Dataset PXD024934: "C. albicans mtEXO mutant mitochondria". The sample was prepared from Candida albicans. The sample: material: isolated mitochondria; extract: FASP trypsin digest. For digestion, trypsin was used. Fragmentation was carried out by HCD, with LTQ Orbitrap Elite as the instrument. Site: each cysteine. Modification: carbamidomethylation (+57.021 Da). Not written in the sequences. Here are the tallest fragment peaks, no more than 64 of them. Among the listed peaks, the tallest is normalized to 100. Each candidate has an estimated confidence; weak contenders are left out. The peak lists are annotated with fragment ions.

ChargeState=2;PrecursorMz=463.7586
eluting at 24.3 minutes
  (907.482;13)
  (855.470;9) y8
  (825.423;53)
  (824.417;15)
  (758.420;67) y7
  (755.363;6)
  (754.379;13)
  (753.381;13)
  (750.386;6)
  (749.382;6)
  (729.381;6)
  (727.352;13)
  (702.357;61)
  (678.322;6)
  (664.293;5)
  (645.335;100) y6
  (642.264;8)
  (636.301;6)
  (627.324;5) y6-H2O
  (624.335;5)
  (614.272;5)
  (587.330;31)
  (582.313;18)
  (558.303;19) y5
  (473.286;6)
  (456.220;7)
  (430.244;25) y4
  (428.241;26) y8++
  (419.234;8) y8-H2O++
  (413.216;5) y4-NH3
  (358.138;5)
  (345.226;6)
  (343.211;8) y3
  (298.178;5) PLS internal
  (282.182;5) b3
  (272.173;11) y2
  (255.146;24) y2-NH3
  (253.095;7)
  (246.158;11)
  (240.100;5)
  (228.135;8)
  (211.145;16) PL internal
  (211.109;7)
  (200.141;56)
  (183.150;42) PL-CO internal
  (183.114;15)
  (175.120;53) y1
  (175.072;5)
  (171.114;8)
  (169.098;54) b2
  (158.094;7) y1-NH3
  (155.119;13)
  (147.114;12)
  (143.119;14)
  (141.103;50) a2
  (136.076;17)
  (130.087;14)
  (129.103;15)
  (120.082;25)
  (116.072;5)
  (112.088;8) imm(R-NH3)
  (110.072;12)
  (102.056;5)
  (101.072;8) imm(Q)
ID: APLSQSAPR (0.99)
Mods: none; Mass error: +4.9 ppm; Bonds covered: 8 of 8; Protein match: Translation initiation factor IF-2, mitochondrial (IFM1, Q5A5B3); Residues the ladder does not order: none